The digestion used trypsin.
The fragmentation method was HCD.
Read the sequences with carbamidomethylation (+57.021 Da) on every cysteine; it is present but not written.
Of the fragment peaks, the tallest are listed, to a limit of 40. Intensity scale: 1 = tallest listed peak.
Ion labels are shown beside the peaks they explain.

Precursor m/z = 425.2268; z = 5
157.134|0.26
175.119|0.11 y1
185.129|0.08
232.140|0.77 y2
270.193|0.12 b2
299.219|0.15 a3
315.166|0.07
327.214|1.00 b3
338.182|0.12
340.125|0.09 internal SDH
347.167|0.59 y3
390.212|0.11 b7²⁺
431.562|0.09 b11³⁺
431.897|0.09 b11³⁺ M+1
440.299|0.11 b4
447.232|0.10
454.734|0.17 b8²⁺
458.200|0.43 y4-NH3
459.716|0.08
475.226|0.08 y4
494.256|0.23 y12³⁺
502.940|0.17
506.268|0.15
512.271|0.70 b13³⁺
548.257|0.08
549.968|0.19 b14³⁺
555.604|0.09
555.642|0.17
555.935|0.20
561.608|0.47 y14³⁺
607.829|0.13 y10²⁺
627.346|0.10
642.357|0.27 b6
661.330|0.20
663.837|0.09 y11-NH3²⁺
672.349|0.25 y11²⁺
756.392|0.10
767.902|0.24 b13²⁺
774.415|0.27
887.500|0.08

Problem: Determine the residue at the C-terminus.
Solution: Arginine, R.

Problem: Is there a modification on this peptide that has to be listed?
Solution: Yes, the peptide bears deamidation on N16.

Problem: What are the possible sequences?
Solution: RLGLSDHEIDRLELQN[Deamidated]GR, confident, 99%